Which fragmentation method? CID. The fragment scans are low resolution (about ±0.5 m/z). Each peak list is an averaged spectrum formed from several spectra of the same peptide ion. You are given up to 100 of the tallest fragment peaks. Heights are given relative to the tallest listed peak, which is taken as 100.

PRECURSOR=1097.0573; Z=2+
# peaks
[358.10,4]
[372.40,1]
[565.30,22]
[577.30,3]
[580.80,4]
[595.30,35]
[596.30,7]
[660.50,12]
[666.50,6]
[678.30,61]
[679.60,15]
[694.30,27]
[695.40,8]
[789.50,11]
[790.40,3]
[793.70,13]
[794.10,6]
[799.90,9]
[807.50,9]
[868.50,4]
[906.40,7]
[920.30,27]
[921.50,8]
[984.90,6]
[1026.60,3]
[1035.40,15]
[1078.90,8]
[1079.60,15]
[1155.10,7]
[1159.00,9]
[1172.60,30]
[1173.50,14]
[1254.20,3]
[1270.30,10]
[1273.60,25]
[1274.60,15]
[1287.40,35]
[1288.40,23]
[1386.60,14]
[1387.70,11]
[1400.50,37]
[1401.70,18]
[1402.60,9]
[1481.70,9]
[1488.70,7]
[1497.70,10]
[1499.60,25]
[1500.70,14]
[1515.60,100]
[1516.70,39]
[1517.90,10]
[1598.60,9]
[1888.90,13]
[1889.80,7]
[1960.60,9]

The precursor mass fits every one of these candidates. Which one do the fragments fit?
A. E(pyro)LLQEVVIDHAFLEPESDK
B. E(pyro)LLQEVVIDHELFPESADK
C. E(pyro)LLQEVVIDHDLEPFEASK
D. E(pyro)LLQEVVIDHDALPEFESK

Best fit: C
Matches among the b and y ions: 13 for A, 13 for B, 21 for C and 15 for D.

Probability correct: 0.99
Fragment matches:
y6: 678.30
y7: 807.50
y8: 920.30
y9: 1035.40
y10: 1172.60
y11: 1287.40
y12: 1400.50
y13: 1499.60
y14: 1598.60
y14 2+: 799.90
y17 2+: 984.90
b5: 595.30
b6: 694.30
b8: 906.40
b11: 1273.60
b12: 1386.60
b13: 1515.60
b16: 1888.90
y13-H2O: 1481.70
b5-H2O: 577.30
b13-H2O: 1497.70
a6: 666.50
b5 M+1: 596.30
b6 M+1: 695.40
y10 M+1: 1173.50
b11 M+1: 1274.60
y11 M+1: 1288.40
b12 M+1: 1387.70
y12 M+1: 1401.70
y13 M+1: 1500.70
b13 M+1: 1516.70
b16 M+1: 1889.80